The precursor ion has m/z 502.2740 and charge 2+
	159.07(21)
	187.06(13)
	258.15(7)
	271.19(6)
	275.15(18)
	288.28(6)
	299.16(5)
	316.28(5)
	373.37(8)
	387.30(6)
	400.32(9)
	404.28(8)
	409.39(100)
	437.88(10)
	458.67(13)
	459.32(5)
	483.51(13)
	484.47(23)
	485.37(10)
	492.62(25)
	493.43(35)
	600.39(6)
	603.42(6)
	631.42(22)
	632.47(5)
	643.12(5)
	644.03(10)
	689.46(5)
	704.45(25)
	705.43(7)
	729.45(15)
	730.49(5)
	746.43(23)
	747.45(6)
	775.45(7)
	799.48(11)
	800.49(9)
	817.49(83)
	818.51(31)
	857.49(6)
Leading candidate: SVADKVEAGK [99%]
Mods: none; Elemental formula: C42H74N12O16; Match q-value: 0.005; Observed mass: 1002.533 Da
Ion assignments: 409.39 -> y8^2, 817.49 -> y8, 493.43 -> precursor-H2O^2, 818.51 -> y8 M+1, 746.43 -> y7, 631.42 -> y6, 159.07 -> a2, 275.15 -> y3, 729.45 -> b7, 187.06 -> b2, 799.48 -> y8-H2O, 400.32 -> y8-H2O^2, 404.28 -> y4, 600.39 -> b6, 387.30 -> y4-NH3, 857.49 -> b9, 747.45 -> y7 M+1, 730.49 -> b7 M+1, 316.28 -> y6^2, 632.47 -> y6 M+1

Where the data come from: Digestion: trypsin. Instrument: LTQ Orbitrap Velos (fragmentation by CID). Fragment tolerance: 0.5 m/z.